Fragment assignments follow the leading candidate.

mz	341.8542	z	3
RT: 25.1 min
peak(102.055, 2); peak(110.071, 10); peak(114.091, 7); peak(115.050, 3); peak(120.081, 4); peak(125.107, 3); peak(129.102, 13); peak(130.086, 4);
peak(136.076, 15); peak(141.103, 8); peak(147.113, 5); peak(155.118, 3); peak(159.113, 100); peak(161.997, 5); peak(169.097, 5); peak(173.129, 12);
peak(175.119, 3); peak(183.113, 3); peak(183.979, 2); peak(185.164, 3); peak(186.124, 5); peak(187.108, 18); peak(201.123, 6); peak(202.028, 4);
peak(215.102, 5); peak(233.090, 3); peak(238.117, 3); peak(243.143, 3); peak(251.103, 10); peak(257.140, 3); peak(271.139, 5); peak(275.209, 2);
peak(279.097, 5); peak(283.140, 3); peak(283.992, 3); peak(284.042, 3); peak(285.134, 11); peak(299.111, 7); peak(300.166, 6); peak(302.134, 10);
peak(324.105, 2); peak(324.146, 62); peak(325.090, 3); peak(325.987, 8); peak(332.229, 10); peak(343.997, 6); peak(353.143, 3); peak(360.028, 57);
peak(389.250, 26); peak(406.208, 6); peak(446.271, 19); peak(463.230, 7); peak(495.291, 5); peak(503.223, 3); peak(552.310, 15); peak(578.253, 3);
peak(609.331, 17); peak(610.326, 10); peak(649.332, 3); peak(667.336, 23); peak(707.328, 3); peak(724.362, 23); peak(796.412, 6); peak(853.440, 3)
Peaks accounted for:
y1	147.113
y2	389.250
y3	446.271
y4	609.331
y5	724.362
b2	201.123
y1-H2O	129.102
y1-NH3	130.086
y5-NH3	707.328
b2-H2O	183.113
a2	173.129
int(SVD)	302.134
int(YGK[GG])	463.230
int(DYGK[GG])	578.253
Y immonium	136.076
Matches:
#1 LSVDYGK[GG]K, probability 0.99
Modifications: a diglycine remnant of ubiquitin on K7
Chemical formula: C45H74N12O15
Error: +1.1 ppm
Backbone bonds with an ion: 6 of 7
Measured neutral mass: 1022.541 Da
Order taken from the database: L1-S2

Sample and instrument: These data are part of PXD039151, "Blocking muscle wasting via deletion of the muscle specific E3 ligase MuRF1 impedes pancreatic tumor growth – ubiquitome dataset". Species sampled: Mus musculus. Sample details: material: tibialis anterior muscle (pooled); extract: diGly (K-ε-GG) ubiquitin remnant peptide enrichment. enzyme=trypsin. Which instrument and fragmentation? Orbitrap Fusion Lumos and HCD.